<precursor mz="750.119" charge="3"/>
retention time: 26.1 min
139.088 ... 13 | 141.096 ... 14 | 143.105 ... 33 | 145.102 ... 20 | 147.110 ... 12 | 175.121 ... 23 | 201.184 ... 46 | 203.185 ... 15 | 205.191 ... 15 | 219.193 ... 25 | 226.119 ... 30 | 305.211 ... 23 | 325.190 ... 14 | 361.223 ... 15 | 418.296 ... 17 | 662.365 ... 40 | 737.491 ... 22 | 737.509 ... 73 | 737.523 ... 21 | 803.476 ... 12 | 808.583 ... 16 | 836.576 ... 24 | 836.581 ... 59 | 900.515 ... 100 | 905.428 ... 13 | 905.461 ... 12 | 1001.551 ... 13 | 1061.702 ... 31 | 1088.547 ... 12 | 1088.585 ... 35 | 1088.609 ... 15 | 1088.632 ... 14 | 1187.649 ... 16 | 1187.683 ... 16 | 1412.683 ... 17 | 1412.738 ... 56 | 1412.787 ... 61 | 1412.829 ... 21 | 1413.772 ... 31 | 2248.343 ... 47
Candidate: [+304.2054]-K[+304.2054]VPQVSTPTLVEVSR, probability 0.99
Mods: an iTRAQ 8-plex tag on the N-terminus and an iTRAQ 8-plex tag on K1; Chemical formula: C86[13C]14H174N26[15N]2O29; Matched intensity: 52%; Bonds covered: 9 of 14; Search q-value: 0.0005
Labelled peaks:
- 175.121: y1
- 361.223: y3
- 803.476: y7
- 900.515: y8
- 1001.551: y9
- 1088.585: y10
- 1187.649: y11
- 1412.787: y13
- 737.509: b1
- 836.581: b2
- 1061.702: b4
- 808.583: a2
- 2248.343: prec
- 226.119: int PQ
- 325.190: int VPQ
- 305.211: whole tag

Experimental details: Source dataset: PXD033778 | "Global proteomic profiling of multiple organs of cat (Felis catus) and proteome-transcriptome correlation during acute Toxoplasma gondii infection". This one is from Felis catus. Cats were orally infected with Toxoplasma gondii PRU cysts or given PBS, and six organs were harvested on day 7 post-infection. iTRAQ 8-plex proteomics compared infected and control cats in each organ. The sample: time: 7 days post-infection. Digestion protease: trypsin. The instrument in this experiment was TripleTOF 5600.